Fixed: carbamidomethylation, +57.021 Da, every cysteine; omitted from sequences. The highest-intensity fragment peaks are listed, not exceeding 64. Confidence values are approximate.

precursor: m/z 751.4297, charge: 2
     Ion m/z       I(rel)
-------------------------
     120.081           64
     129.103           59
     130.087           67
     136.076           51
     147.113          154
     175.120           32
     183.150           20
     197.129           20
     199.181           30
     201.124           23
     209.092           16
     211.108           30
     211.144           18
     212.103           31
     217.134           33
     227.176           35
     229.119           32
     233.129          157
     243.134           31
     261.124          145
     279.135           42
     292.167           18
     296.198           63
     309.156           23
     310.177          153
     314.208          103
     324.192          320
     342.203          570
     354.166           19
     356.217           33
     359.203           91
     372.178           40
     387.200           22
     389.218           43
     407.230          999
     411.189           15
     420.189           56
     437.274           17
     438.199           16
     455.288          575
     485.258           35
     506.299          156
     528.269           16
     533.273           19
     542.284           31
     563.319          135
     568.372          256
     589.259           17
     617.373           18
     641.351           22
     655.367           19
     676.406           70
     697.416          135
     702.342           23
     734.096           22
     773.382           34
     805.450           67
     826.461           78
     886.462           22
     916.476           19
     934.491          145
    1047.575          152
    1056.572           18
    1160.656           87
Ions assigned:
y1-H2O: 129.10
y1-NH3: 130.09
immonium Y: 136.08
y1: 147.11
int. VP: 197.13
int. IL-CO: 199.18
a2: 201.12
b2-H2O: 211.11
int. IL: 227.18
b2: 229.12
int. PY-CO: 233.13
int. LE: 243.13
int. PY: 261.12
y2-H2O: 292.17
y2: 310.18
a3: 314.21
b3-H2O: 324.19
b3: 342.20
int. LEE-H2O: 354.17
int. LLE: 356.22
int. LEE: 372.18
y3-H2O: 389.22
y3: 407.23
b4-H2O: 437.27
b4: 455.29
int. LLEE: 485.26
y4: 506.30
y5: 563.32
b5: 568.37
y6: 676.41
b6: 697.42
y7: 805.45
b7: 826.46
y8-H2O: 916.48
y8: 934.49
y9: 1047.58
y10: 1160.66
Proposed peptide: [Formyl]-ISILLEELGVPYK
Certainty: 0.85
Formula: C71H116N14O21; Share of listed intensity explained: 86%; Cleavages seen: 11 of 12; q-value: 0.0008; Species: Sordaria macrospora

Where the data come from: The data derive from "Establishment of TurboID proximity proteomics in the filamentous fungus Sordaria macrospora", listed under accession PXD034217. The sample originates from Sordaria macrospora. Sample details: material: mycelium; medium: Sordaria Westergaard's medium with 50 nM biotin and 40 mg/L arginine; time: 4 days growth; treatment: biotin boost 10 µM, 30 min; extract: biotin affinity purification (Strep-Tactin). Protein cleavage by trypsin. For these measurements the instrument was Q Exactive HF. Fragment peaks have been charge-reduced to 1+ wherever their charge could be determined.